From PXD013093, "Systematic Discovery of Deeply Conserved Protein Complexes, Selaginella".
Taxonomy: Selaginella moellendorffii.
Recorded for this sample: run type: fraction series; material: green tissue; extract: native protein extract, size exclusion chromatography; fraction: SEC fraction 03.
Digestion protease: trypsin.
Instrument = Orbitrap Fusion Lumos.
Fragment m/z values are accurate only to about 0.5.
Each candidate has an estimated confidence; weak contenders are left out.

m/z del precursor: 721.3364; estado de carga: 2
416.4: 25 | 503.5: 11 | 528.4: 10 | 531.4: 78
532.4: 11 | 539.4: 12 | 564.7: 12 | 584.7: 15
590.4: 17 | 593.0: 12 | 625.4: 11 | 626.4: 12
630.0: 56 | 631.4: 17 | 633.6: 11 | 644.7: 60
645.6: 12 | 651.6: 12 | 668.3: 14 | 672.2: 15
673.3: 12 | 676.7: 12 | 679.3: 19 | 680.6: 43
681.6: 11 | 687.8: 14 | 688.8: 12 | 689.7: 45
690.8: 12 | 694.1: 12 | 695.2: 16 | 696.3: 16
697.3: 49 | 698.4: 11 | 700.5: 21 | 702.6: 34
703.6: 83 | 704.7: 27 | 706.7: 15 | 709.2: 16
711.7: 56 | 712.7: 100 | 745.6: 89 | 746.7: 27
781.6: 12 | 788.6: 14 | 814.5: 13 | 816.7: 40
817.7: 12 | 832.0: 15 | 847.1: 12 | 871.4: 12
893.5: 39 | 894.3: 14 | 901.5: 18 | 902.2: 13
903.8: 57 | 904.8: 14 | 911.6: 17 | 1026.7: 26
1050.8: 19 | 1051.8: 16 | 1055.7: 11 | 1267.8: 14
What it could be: {"FDEM[Oxidation]SATIDQIR": "very high, 99%"}
Molecular formula: C60H96N16O23S | Calculated monoisotopic mass: 1440.6555 Da | Precursor mass error: +1.9 ppm | Bond coverage: 8 of 11 | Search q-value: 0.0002 | Observed mass: 1440.658 Da | Order taken from the database: F1-E3, Q10-I11
Interpreted peaks: 712.7 p-H2O++, 745.6 y6+, 531.4 y4+, 644.7 y5+, 903.8 y8+, 697.3 b6+, 816.7 y7+, 893.5 b8-H2O+, 746.7 y6+ 13C, 1026.7 b9+, 416.4 y3+, 1050.8 y9+, 911.6 b8+, 1051.8 y9+ 13C, 904.8 y8+ 13C, 1267.8 b11+, 817.7 y7+ 13C, 626.4 b5+, 645.6 y5+ 13C, 539.4 b4+, 698.4 b6+ 13C, 532.4 y4+ 13C